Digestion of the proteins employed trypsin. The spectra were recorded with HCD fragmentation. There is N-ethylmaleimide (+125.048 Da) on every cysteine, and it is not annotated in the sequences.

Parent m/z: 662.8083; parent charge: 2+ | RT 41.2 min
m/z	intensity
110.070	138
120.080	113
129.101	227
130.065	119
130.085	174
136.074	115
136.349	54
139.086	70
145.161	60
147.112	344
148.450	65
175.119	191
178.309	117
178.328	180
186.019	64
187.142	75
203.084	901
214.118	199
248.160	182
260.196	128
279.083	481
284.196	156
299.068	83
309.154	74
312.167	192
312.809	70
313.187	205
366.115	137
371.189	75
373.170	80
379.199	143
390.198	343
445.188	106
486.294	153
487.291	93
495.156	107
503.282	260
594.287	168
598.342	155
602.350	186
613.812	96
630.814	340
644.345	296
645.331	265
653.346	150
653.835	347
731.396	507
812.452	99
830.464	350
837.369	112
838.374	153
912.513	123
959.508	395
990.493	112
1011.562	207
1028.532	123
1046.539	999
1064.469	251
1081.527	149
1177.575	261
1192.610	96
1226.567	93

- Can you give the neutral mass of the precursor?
  Using (m/z − 1.00728) × 2, the mass is 1323.602 Da.

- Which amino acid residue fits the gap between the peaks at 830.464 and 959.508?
  The gap amounts to 129.044; the matching residue is glutamate (E) at residue mass 129.043.

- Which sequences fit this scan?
  M[Oxidation]MSEVEVINEK, 0.90 / MM[Oxidation]SEVEVINEK, 0.10
The peaks do not settle the modification site.

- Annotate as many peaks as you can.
  129.101 y1-H2O
130.085 y1-NH3
147.112 y1
279.083 b2
366.115 b3
373.170 y3-NH3
390.198 y3
495.156 b4
503.282 y4
602.350 y5
630.814 precursor-CH4SO²⁺
731.396 y6
812.452 y7-H2O
830.464 y7
959.508 y8
1028.532 y9-H2O
1046.539 y9
1177.575 y10

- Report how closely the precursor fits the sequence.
  The calculated m/z equals 662.8098; accordingly, the error equals -2.3 ppm.

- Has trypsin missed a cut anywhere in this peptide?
  Missed sites: 0.